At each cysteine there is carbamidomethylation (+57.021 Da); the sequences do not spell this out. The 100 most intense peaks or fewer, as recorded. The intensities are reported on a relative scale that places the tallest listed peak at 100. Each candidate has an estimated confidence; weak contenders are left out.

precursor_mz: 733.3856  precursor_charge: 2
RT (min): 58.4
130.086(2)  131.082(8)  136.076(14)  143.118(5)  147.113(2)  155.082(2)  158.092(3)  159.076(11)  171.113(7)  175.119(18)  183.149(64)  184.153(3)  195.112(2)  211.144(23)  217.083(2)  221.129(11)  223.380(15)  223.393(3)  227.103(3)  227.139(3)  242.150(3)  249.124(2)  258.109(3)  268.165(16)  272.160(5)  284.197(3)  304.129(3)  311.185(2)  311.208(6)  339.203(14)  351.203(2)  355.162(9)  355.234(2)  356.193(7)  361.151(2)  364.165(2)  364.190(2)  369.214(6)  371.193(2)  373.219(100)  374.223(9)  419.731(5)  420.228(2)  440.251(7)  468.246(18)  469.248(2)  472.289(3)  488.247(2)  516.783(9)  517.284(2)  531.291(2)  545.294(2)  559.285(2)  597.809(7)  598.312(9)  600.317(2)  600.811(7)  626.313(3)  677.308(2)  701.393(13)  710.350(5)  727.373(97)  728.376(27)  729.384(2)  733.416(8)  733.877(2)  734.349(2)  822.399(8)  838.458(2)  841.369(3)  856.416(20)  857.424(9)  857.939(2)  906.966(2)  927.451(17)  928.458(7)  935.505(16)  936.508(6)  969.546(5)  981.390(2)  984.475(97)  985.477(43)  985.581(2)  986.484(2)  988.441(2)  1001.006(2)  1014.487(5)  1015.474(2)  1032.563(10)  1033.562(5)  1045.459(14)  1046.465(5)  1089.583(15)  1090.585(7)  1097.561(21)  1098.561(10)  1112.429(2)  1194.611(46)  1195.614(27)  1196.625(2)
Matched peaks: y1 +R (175.119), y3 +PT (373.219), y4 +D (488.247), y5 +A (559.285), y7 +PA (727.373), y7 2+ (364.190), y8 +E (856.416), y9 +A (927.451), y10 +G (984.475), y11 +I (1097.561), y12 +P (1194.611), y12 2+ (597.809), b2 +SA (159.076), b3 +L (272.160), b4 +P (369.214), y1-NH3 (158.092), y3-NH3 (356.193), y7-NH3 (710.350), b4-H2O (351.203), a2 (131.082), int IG-CO (143.118), int IG (171.113), int LP-CO (183.149), int LP (211.144), int EP (227.103), int IGA (242.150), int GAE (258.109), int PIG (268.165), int PIGA (339.203), int GAEP (355.162), int IGAE (371.193), int PIGAE (468.246), int LP-CO iso1 (184.153), y3 iso1 (374.223), int PIGAE iso1 (469.248), y12 2+ iso1 (598.312), y7 iso1 (728.376), y7 iso2 (729.384), y8 iso1 (857.424), y9 iso1 (928.458), y10 iso1 (985.477), y10 iso2 (986.484), y11 iso1 (1098.561), y12 iso1 (1195.614), y12 iso2 (1196.625)
Peptide candidates: {"SALPIGAEPAADPTR": "99%"}
Formula: C63H104N18O22 | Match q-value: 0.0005 | Organism: Cajanus cajan | Precursor neutral mass: 1464.757 Da

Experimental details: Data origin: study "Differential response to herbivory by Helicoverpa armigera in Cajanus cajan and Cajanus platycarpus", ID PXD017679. The sample was sourced from Cajanus cajan. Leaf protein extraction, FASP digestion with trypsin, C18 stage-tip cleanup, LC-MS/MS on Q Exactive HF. Experimental condition: material: leaf. enzyme=trypsin. Analysis was carried out on Q Exactive HF.